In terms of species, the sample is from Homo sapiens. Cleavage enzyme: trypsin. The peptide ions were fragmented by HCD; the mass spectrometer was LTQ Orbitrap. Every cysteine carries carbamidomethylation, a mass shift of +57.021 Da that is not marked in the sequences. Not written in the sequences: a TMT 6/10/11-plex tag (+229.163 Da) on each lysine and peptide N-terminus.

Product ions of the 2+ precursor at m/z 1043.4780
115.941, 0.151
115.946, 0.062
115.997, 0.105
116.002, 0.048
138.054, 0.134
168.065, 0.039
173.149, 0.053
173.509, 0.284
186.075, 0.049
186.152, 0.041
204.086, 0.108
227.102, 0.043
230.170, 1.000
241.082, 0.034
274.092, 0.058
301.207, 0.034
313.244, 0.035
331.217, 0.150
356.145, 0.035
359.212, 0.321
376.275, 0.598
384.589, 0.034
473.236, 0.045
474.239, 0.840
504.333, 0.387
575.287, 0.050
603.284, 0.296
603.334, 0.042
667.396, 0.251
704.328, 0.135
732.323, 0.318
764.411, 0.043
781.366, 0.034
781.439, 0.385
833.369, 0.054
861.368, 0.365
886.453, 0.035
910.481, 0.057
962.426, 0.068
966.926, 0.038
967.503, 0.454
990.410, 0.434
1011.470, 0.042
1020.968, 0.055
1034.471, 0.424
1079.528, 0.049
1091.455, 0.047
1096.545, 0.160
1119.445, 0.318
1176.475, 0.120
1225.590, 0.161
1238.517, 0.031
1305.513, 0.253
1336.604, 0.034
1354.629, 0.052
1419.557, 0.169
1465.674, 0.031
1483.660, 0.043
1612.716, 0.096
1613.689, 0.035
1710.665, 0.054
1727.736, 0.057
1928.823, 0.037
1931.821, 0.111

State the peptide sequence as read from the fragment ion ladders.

The neutral mass of the precursor (m/z 1043.4780, 2+) is 2084.941 Da.

From the C-terminus, the y series, with water plus one proton (19.018) as its origin:
y1 376.275: +357.257 = K(+229.16)
y2 504.333: +128.058 = Q
y3 667.396: +163.063 = Y
y4 781.439: +114.043 = N
y5 910.481: +129.042 = E
y6 967.503: +57.022 = G
y7 1096.545: +129.042 = E
y8 1225.590: +129.045 = E
y9 1354.629: +129.039 = E
y10 1483.660: +129.031 = E
y11 1612.716: +129.056 = E
y12 1727.736: +115.020 = D
Step from the last y ion to MH+: 358.21 = E with the terminal +229.16

The b ladder begins at 1.007 (a proton) and is read from the N-terminus:
b1 359.212: +358.205 = E with the terminal +229.16
b2 474.239: +115.027 = D
b3 603.284: +129.045 = E
b4 732.323: +129.039 = E
b5 861.368: +129.045 = E
b6 990.410: +129.042 = E
b7 1119.445: +129.035 = E
b8 1176.475: +57.030 = G
b9 1305.513: +129.038 = E
b10 1419.557: +114.044 = N
b12 1710.665: +291.108 = possibly Q + Y (order not shown)
Step from the last b ion to MH+ less water: 357.27 = K(+229.16)

EDEEEEEGENYQK, calculated mass 2084.943 Da, is the peptide that was matched.

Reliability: 0.99
Peak labels: y1 = 376.275 | y2 = 504.333 | y3 = 667.396 | y4 = 781.439 | y5 = 910.481 | y6 = 967.503 | y7 = 1096.545 | y8 = 1225.590 | y9 = 1354.629 | y10 = 1483.660 | y11 = 1612.716 | y12 = 1727.736 | b1 = 359.212 | b2 = 474.239 | b3 = 603.284 | b4 = 732.323 | b5 = 861.368 | b6 = 990.410 | b7 = 1119.445 | b8 = 1176.475 | b9 = 1305.513 | b10 = 1419.557 | b12 = 1710.665 | y4-NH3 = 764.411 | y7-NH3 = 1079.528 | y10-H2O = 1465.674 | a1 = 331.217 | a3 = 575.287 | a4 = 704.328 | a5 = 833.369 | a7 = 1091.455 | prec-H2O(2+) = 1034.471 | tag ion = 230.170